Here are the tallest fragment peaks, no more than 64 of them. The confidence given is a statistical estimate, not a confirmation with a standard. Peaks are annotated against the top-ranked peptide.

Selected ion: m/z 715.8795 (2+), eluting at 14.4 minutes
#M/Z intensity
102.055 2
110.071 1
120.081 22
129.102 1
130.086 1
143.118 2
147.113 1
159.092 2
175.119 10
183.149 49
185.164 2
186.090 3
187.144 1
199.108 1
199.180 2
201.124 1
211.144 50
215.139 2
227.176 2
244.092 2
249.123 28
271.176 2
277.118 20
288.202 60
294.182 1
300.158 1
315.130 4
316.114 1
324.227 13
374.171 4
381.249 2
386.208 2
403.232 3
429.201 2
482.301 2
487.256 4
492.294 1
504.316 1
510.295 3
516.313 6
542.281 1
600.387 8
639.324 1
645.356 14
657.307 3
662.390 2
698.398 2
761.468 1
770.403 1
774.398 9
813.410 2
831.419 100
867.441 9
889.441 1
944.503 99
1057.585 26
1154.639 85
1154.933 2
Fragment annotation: 175.119 = y1+, 288.202 = y2+, 403.232 = y3+, 516.313 = y4+, 645.356 = y5+, 774.398 = y6+, 831.419 = y7+, 944.503 = y8+, 1057.585 = y9+, 1154.639 = y10+, 277.118 = b2+, 374.171 = b3+, 487.256 = b4+, 271.176 = y2-NH3+, 813.410 = y7-H2O+, 249.123 = a2+, 183.149 = internal-PL-CO, 199.180 = internal-LL-CO, 211.144 = internal-PL, 227.176 = internal-LL, 316.114 = internal-GEE, 324.227 = internal-PLL, 381.249 = internal-PLLG, 510.295 = internal-PLLGE, 102.055 = E immonium, 120.081 = F immonium
Assignment: FEPLLGEELDLR
Confidence: 0.99
Runners-up: -
PTMs: none
Chemical formula: C65H103N15O21
Monoisotopic mass: 1429.7453 Da
Precursor mass error: -0.6 ppm
Bond coverage: 10 of 11
Observed mass: 1429.744 Da
Order not shown by the fragments: F1-E2

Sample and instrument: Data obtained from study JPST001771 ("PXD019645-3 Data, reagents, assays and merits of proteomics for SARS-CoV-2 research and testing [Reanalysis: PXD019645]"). Digested with trypsin. MS/MS acquired on Orbitrap Fusion Lumos.